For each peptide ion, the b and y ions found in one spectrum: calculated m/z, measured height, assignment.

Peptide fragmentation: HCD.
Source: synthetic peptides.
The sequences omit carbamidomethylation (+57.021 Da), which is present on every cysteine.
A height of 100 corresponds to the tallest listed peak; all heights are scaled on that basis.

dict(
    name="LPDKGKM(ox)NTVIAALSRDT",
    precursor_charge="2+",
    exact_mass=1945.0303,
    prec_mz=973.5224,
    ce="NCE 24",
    productMz=[454.266, 478.226, 591.310, 639.382, 662.347, 733.384, 810.941, 846.468, 856.480, 868.454, 913.993, 916.980, 1100.577, 1160.627, 1307.662, 1355.735, 1492.779],
    I=[36, 19, 14, 31, 14, 25, 96, 17, 14, 73, 100, 46, 12, 17, 13, 12, 19],
    ion=["b4", "y4", "y5", "b6", "y6", "y7", "y15^2+", "y8", "b16^2+", "y16^2+", "b17^2+", "y17^2+", "b10", "y11", "y12", "b13", "y14"]
)

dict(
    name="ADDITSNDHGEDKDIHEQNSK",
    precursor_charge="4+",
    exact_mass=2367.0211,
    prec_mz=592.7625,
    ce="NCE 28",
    productMz=[147.113, 187.071, 234.145, 302.098, 348.188, 371.678, 415.182, 428.220, 476.246, 485.733, 512.906, 516.230, 549.781, 551.248, 589.263, 605.289, 607.294, 618.273, 651.956, 671.815, 689.651, 700.326, 727.993, 742.348, 757.305, 766.335, 768.856, 826.369, 855.432, 883.390, 926.906, 970.459, 977.430],
    I=[1, 16, 1, 24, 1, 4, 3, 10, 1, 1, 1, 2, 4, 1, 3, 3, 2, 18, 100, 1, 22, 3, 53, 2, 1, 20, 4, 1, 1, 2, 3, 1, 7],
    ion=["y1", "b2", "y2", "b3", "y3", "y6^2+", "b4", "y7^2+", "y4", "y8^2+", "y13^3+", "b5", "y9^2+", "y14^3+", "y15^3+", "y5", "y10^2+", "y16^3+", "y17^3+", "y11^2+", "y18^3+", "y12^2+", "y19^3+", "y6", "b14^2+", "y20^3+", "y13^2+", "y14^2+", "y7", "y15^2+", "y16^2+", "y8", "y17^2+"]
)

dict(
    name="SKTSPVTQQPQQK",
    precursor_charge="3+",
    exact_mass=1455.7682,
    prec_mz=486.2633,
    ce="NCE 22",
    productMz=[147.113, 216.134, 250.645, 251.137, 275.171, 300.671, 314.674, 317.182, 351.195, 378.704, 403.230, 404.214, 415.224, 429.227, 479.254, 500.283, 527.288, 527.780, 591.809, 600.335, 621.328, 628.341, 655.839, 701.383, 756.400, 829.441, 857.448, 957.500],
    I=[6, 10, 18, 13, 4, 7, 3, 2, 21, 10, 2, 10, 12, 21, 27, 100, 9, 4, 3, 41, 3, 29, 5, 13, 22, 8, 22, 8],
    ion=["y1", "b2", "y4^2+", "b5^2+", "y2", "b6^2+", "y5^2+", "b3", "b7^2+", "y6^2+", "y3", "b4", "b8^2+", "y7^2+", "b9^2+", "y4", "y9^2+", "b10^2+", "b11^2+", "b6", "y11^2+", "y5", "b12^2+", "b7", "y6", "b8", "y7", "b9"]
)

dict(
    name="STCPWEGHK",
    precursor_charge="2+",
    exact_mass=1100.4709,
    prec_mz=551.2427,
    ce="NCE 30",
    productMz=[147.113, 189.087, 284.172, 341.193, 349.118, 377.188, 457.203, 470.236, 507.727, 656.315, 753.368, 913.398, 955.373],
    I=[7, 11, 3, 9, 3, 8, 35, 7, 2, 9, 100, 28, 1],
    ion=["y1", "b2", "y2", "y3", "b3", "y6^2+", "y7^2+", "y4", "y8^2+", "y5", "y6", "y7", "b8"]
)

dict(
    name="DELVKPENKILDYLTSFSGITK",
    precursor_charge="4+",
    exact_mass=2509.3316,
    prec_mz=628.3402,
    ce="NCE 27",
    productMz=[147.113, 245.077, 248.160, 326.687, 358.161, 370.203, 418.266, 420.727, 457.229, 505.298, 610.328, 640.366, 652.366, 697.880, 739.398, 779.412, 811.420, 835.954, 840.446, 886.477],
    I=[9, 53, 13, 9, 53, 12, 14, 19, 34, 56, 10, 10, 71, 22, 100, 81, 11, 22, 96, 9],
    ion=["y1", "b2", "y2", "y6^2+", "b3", "y7^2+", "y4", "y8^2+", "b4", "y5", "y16^3+", "b11^2+", "y6", "b12^2+", "y7", "b13^2+", "b7", "b14^2+", "y8", "b15^2+"]
)

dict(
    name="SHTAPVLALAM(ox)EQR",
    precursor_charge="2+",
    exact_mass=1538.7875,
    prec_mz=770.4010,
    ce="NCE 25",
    productMz=[175.119, 225.098, 303.178, 326.146, 397.183, 432.220, 572.313, 579.255, 593.304, 607.832, 650.293, 658.356, 706.388, 726.885, 763.377, 777.425, 834.414, 890.509, 947.498, 961.547, 1046.566, 1108.582, 1143.619, 1214.656, 1237.625, 1315.704],
    I=[3, 78, 6, 36, 55, 1, 4, 4, 8, 3, 11, 1, 7, 8, 10, 5, 15, 5, 10, 3, 3, 1, 100, 28, 3, 32],
    ion=["y1", "b2", "y2", "b3", "b4", "y3", "y10^2+", "y4", "b6", "y11^2+", "y5", "y12^2+", "b7", "y13^2+", "y6", "b8", "y7", "b9", "y8", "b10", "y9", "b11", "y10", "y11", "b12", "y12"]
)

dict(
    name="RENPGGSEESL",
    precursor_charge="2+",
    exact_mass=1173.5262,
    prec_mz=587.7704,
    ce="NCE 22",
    productMz=[132.102, 219.134, 286.151, 306.148, 348.177, 349.664, 400.194, 414.186, 477.219, 478.707, 497.247, 522.223, 554.268, 564.251, 611.290, 621.273, 678.294, 698.322, 775.347, 827.364, 889.390, 956.407, 1043.439],
    I=[19, 75, 6, 1, 12, 1, 62, 7, 5, 44, 3, 83, 15, 4, 16, 6, 2, 18, 41, 39, 3, 100, 30],
    ion=["y1", "y2", "b2", "b6^2+", "y3", "b7^2+", "b3", "b8^2+", "y4", "b9^2+", "b4", "b10^2+", "b5", "y5", "b6", "y6", "y7", "b7", "y8", "b8", "y9", "b9", "b10"]
)

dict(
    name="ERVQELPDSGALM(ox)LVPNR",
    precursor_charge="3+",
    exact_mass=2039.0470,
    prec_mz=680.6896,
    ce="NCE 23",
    productMz=[175.119, 286.151, 289.162, 373.205, 378.206, 386.215, 426.732, 429.747, 465.266, 484.246, 485.283, 493.776, 513.278, 527.762, 537.292, 556.273, 591.791, 598.367, 642.321, 643.332, 648.333, 699.874, 721.851, 745.403, 755.405, 764.395, 778.393, 827.927, 828.425, 858.487, 876.453, 929.524, 967.484, 986.545, 1054.516, 1073.577, 1111.538, 1182.575, 1188.604, 1285.657, 1295.659, 1442.694],
    I=[2, 1, 2, 9, 2, 100, 1, 17, 2, 1, 32, 1, 3, 2, 2, 6, 24, 31, 9, 22, 19, 3, 45, 34, 35, 5, 33, 27, 21, 11, 1, 2, 5, 3, 3, 2, 5, 19, 1, 3, 6, 1],
    ion=["y1", "b2", "y2", "y6^2+", "b6^2+", "y3", "b7^2+", "y7^2+", "y8^2+", "b8^2+", "y4", "y9^2+", "b4", "b9^2+", "y10^2+", "b10^2+", "b11^2+", "y5", "b5", "y12^2+", "b12^2+", "y13^2+", "b13^2+", "y6", "b6", "y14^2+", "b14^2+", "b15^2+", "y15^2+", "y7", "b16^2+", "y8", "b8", "y9", "b9", "y10", "b10", "b11", "y11", "y12", "b12", "b13"]
)

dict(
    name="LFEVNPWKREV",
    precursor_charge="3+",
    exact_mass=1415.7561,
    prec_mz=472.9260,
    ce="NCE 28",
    productMz=[118.086, 261.160, 403.230, 407.732, 464.754, 514.288, 531.325, 578.809, 603.314, 652.343, 717.404, 814.457, 928.500, 1027.568],
    I=[4, 9, 6, 18, 19, 19, 6, 69, 4, 100, 4, 40, 18, 6],
    ion=["y1", "b2", "y3", "y6^2+", "y7^2+", "y8^2+", "y4", "y9^2+", "b5", "y10^2+", "y5", "y6", "y7", "y8"]
)

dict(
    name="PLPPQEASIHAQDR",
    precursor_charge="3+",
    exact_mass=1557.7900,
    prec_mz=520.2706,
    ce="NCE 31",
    productMz=[175.119, 211.144, 290.146, 308.197, 313.654, 370.196, 418.204, 449.230, 489.242, 513.752, 577.781, 626.300, 626.307, 674.834, 731.376, 739.385, 826.417, 897.454, 1026.496, 1154.555, 1251.608],
    I=[4, 12, 1, 1, 8, 1, 7, 2, 11, 2, 4, 46, 46, 100, 1, 1, 3, 4, 4, 2, 2],
    ion=["y1", "b2", "y2", "b3", "y5^2+", "y6^2+", "y3", "y8^2+", "y4", "y9^2+", "y10^2+", "y5", "y11^2+", "y12^2+", "y13^2+", "y6", "y7", "y8", "y9", "y10", "y11"]
)

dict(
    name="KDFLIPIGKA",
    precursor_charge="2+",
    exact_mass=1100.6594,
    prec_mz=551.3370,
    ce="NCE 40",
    productMz=[218.150, 244.129, 275.171, 309.186, 388.255, 391.198, 485.308, 504.282, 598.392, 617.366, 711.476, 714.419, 827.503, 858.545, 884.524, 973.572],
    I=[31, 42, 73, 11, 13, 15, 100, 31, 12, 34, 1, 7, 3, 3, 2, 2],
    ion=["y2", "b2", "y3", "b5^2+", "y4", "b3", "y5", "b4", "y6", "b5", "y7", "b6", "b7", "y8", "b8", "y9"]
)

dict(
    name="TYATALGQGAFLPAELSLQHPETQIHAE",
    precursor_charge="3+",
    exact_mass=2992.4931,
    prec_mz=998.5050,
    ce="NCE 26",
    productMz=[265.118, 336.155, 356.156, 508.240, 621.324, 678.346, 806.404, 900.450, 924.442, 956.992, 1030.526, 1061.501, 1066.045, 1094.555, 1158.585, 1187.095, 1189.560, 1243.637, 1279.156, 1329.680, 1389.676, 1502.760, 1799.892],
    I=[13, 7, 15, 10, 13, 7, 6, 56, 23, 32, 35, 14, 17, 50, 13, 100, 5, 37, 13, 6, 6, 5, 22],
    ion=["b2", "b3", "y3", "b5", "b6", "b7", "b8", "y16^2+", "y8", "y17^2+", "y18^2+", "y9", "y19^2+", "y20^2+", "y21^2+", "y22^2+", "y10", "y23^2+", "y24^2+", "y25^2+", "y12", "y13", "y16"]
)

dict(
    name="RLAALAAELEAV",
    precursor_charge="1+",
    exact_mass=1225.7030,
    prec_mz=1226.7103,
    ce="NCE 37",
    productMz=[412.267, 525.351, 596.388, 796.468, 1038.594],
    I=[40, 41, 34, 100, 74],
    ion=["b4", "b5", "b6", "b8", "b10"]
)

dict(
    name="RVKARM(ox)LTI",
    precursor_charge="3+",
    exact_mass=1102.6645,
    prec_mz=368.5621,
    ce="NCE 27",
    productMz=[132.102, 228.158, 233.150, 256.177, 306.209, 379.726, 384.272, 436.268, 486.792, 720.407],
    I=[82, 2, 27, 7, 14, 49, 8, 58, 100, 2],
    ion=["y1", "b4^2+", "y2", "b2", "b5^2+", "b6^2+", "b3", "b7^2+", "b8^2+", "y6"]
)